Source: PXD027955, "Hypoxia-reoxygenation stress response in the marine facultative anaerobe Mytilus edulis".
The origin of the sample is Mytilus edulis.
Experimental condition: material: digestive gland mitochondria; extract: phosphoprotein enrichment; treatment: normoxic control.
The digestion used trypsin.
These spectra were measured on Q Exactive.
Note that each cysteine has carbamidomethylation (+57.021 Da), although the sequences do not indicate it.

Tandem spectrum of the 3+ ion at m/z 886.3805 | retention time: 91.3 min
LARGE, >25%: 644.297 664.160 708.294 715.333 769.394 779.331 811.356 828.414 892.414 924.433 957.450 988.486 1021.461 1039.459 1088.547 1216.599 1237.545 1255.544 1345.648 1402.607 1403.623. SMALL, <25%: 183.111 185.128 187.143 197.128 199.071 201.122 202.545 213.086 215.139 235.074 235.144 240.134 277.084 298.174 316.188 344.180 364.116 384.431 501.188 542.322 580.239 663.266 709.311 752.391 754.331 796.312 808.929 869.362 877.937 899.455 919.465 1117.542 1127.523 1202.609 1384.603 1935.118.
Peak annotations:
240.134	b3-H2O
364.116	internal SM(ox)E
580.239	y4
644.297	y5-CH4SO
708.294	y5
715.333	y6-CH4SO
779.331	y6
811.356	b8
828.414	y7-CH4SO
892.414	y7
924.433	b9
1021.461	y8
1039.459	b10
1237.545	b12-H2O
1255.544	b12
1384.603	b13-H2O
1402.607	b13
ID: AVSAESHELDSEFSM(ox)ELAQEM(ox)ER, probable
Modifications: oxidation on M15 and oxidation on M21 | Chemical formula: C108H169N29O45S2 | Theoretical neutral mass: 2656.1269 Da | Mass error: -2.7 ppm | Cleavages seen: 10 of 22 | From protein: Vesicle-associated membrane protein 7 (MEDL_2442, A0A8S3PT60) | Position in protein: 65-87 | Residues whose order the peaks leave open: A1-E8, S11-E12, S14-M15, E20-R23